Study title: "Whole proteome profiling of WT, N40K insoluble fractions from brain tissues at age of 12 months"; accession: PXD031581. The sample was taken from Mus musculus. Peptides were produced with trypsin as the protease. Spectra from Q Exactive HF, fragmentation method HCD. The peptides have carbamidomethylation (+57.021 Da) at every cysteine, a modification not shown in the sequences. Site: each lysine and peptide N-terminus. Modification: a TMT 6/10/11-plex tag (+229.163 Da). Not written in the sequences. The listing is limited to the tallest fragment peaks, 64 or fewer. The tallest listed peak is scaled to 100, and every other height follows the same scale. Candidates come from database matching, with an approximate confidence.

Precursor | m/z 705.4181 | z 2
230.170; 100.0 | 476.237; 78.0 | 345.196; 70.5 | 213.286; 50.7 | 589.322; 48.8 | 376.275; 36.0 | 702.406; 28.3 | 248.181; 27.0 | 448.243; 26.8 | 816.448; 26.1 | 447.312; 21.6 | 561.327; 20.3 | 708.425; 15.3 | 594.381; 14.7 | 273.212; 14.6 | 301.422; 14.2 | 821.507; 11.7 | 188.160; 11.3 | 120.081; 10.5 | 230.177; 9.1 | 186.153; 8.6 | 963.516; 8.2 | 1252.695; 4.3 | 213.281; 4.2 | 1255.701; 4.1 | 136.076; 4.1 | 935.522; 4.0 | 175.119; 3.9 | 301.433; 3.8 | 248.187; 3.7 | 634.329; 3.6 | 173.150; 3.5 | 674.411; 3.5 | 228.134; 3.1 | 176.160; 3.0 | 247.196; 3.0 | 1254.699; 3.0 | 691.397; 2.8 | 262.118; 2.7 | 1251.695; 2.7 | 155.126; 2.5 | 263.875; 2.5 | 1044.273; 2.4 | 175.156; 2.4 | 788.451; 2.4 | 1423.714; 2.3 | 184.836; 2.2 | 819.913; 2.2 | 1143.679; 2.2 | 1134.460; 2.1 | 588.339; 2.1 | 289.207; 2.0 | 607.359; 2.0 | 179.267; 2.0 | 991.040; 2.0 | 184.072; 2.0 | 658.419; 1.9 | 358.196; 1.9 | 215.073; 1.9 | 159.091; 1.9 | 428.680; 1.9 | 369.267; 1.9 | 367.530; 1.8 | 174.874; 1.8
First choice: DMILNFAK
Estimated confidence: 0.99
Other contenders: nothing close
Modifications: only the fixed ones
Molecular formula: C59[13C]8H110N12[15N]2O16S
Monoisotopic mass: 1408.8154 Da
Matched intensity: 70%
Bond coverage: 7 of 7
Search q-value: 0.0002
Observed mass: 1408.822 Da
Residues the ladder does not order: none
Ion assignments: immonium F (120.081), int LN (228.134), tag ion (230.170), int NF (262.118), b1 (345.196), y1 (376.275), y2 (447.312), a2 (448.243), b2 (476.237), a3 (561.327), b3 (589.322), y3 (594.381), a4 (674.411), y4-NH3 (691.397), b4 (702.406), y4 (708.425), a5 (788.451), b5 (816.448), y5 (821.507), a6 (935.522), b6 (963.516)